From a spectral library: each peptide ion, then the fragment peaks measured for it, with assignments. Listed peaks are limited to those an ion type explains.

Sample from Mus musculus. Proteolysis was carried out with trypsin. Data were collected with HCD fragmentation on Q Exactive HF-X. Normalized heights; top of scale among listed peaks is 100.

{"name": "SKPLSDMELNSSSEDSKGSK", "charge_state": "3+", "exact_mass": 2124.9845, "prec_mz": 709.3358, "peakList": [[147.113,6,"y1"],[183.149,34,"int. PL-CO"],[198.124,23,"b2-H2O"],[199.108,6,"b2-NH3"],[211.144,20,"int. PL"],[216.134,65,"b2"],[228.134,7,"int. LN"],[291.166,21,"y3"],[298.177,10,"int. PLS"],[334.106,3,"int. SDM"],[357.177,2,"int. ELN"],[366.681,2,"y7-H2O 2+"],[376.117,4,"int. DME"],[413.203,26,"int. PLSD"],[419.200,7,"y8 2+"],[419.261,7,"y4"],[462.717,6,"y9 2+"],[463.148,8,"int. SDME"],[506.228,5,"y10 2+"],[506.299,23,"y5"],[544.244,11,"int. PLSDM"],[563.252,7,"y11 2+"],[621.319,18,"y6"],[637.627,18,"y18 3+"],[673.284,32,"int. PLSDME"],[750.358,19,"y7"],[837.394,40,"y8"],[850.868,25,"y16 2+"],[888.412,24,"b8"],[924.426,40,"y9"],[947.429,29,"y18-NH3 2+"],[955.937,100,"y18 2+"],[1001.495,12,"b9"],[1011.458,41,"y10"],[1107.479,5,"y11-H2O"],[1108.475,8,"y11-NH3"],[1115.541,5,"b10"],[1125.500,38,"y11"],[1202.569,2,"b11"],[1220.569,2,"y12-H2O"],[1238.587,17,"y12"],[1349.606,1,"y13-H2O"],[1350.596,2,"y13-NH3"],[1367.628,9,"y13"],[1481.629,1,"y14-NH3"],[1498.658,5,"y14"],[1683.690,2,"y16-NH3"],[1700.736,7,"y16"]]}
Match confidence: secure